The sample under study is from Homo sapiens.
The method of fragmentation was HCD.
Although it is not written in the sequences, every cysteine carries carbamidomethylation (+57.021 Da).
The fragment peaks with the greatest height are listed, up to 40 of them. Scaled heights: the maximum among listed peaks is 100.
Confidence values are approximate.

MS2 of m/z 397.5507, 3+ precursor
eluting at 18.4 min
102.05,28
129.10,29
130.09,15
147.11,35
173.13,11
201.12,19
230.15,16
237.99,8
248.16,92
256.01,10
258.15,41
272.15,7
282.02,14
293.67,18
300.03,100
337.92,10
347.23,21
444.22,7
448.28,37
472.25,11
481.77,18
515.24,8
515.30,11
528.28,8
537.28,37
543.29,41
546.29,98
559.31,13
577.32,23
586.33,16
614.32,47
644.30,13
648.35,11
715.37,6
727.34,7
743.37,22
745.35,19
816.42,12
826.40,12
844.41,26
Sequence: VERSAAETVTK, probability 0.99
Modified residues: none | Calculated mass: 1189.6303 Da | Matched intensity: 72% | Bond coverage: 9 of 10 | Source protein: 10 kDa heat shock protein, mitochondrial (HSPE1, P61604) | Residues: 18-28 | Protein's organism: Homo sapiens | Stretches of unproven order: R3-S4
Assigned peaks:
102.05,28 "immonium E"
129.10,29 "y1-H2O"
130.09,15 "y1-NH3"
147.11,35 "y1"
173.13,11 "?"
201.12,19 "a2"
230.15,16 "y2-H2O"
237.99,8 "?"
248.16,92 "y2"
256.01,10 "?"
258.15,41 "?"
272.15,7 "b5++"
282.02,14 "?"
293.67,18 "?"
300.03,100 "?"
337.92,10 "?"
347.23,21 "y3"
444.22,7 "ERSA internal"
448.28,37 "y4"
472.25,11 "b4"
481.77,18 "y9++"
515.24,8 "?"
515.30,11 "?"
528.28,8 "?"
537.28,37 "y10-H2O++"
543.29,41 "b5"
546.29,98 "y10++"
559.31,13 "y5-H2O"
577.32,23 "y5"
586.33,16 "a6"
614.32,47 "b6"
644.30,13 "?"
648.35,11 "y6"
715.37,6 "a7"
727.34,7 "?"
743.37,22 "b7"
745.35,19 "?"
816.42,12 "a8"
826.40,12 "b8-H2O"
844.41,26 "b8"